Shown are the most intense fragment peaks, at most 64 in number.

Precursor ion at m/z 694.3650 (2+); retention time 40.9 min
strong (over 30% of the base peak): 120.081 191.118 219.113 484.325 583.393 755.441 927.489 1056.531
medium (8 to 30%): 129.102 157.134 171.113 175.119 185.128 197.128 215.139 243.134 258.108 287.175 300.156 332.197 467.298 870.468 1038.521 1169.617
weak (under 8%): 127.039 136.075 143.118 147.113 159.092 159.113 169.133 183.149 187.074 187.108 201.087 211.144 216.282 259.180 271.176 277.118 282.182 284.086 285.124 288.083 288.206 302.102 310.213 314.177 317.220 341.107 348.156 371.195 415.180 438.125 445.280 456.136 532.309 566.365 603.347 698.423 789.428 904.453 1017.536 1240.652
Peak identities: 129.102 y1-H2O; 143.118 a2; 147.113 y1; 159.092 immonium W; 171.113 b2; 300.156 b3; 317.220 y3; 371.195 b4; 445.280 y5; 532.309 y6; 603.347 y7; 789.428 y8; 904.453 y9; 1017.536 y10
Candidates:
  LGEALDWASGAGLK [0.90]
PTMs: none | Chemical formula: C62H98N16O20 | Theoretical neutral mass: 1386.7143 Da | Share of listed intensity explained: 9% | Cleavages seen: 10 of 13 | From protein: glucan 1,3-beta-glucosidase (AA0117_g8898, A0A177DD91) | Residues: 129-142 | Precursor neutral mass: 1386.715 Da | Stretches of unproven order: L1-G2, G10-A11, G12-L13

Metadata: The sample: organism: Alternaria alternata; material: resting conidia. Proteins were cut into peptides with trypsin. Which instrument? Q Exactive.